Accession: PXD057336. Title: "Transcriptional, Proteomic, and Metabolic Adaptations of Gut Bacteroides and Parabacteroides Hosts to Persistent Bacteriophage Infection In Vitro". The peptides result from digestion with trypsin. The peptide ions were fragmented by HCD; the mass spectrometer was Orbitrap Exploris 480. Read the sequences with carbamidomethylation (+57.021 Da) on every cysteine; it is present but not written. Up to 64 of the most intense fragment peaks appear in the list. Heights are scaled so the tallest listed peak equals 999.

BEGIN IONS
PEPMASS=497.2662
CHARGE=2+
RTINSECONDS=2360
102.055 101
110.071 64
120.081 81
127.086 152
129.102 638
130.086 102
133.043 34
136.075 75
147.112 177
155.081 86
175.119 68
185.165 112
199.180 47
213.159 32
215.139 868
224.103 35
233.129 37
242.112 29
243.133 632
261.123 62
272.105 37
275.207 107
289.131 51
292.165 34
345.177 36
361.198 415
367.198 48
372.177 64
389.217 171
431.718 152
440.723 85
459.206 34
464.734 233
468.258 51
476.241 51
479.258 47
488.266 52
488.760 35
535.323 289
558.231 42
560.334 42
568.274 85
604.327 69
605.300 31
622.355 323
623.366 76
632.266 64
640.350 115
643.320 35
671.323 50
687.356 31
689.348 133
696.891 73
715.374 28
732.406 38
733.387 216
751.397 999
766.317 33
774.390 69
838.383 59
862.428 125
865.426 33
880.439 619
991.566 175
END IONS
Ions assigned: y1 +K (147.11); y2 +K (275.21); y4 +PY (535.32); y5 +S (622.36); y6 +E (751.40); y7 +E (880.44); y7²⁺ (440.72); b2 +LE (243.13); b3 +E (372.18); b4 +S (459.21); y1-H2O (129.10); y1-NH3 (130.09); y6-H2O (733.39); y6-H2O²⁺ (367.20); y7-H2O (862.43); y7-H2O²⁺ (431.72); a2 (215.14); PY-CO internal (233.13); PY internal (261.12); YK internal (292.17); PYK internal (389.22); E immonium (102.06); Y immonium (136.08)
Rank 1: LEESPYKK
Confidence in the match: 99%
Other candidates: none
Elemental formula: C45H72N10O15
Monoisotopic mass: 992.5179 Da
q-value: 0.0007
Precursor neutral mass: 992.518 Da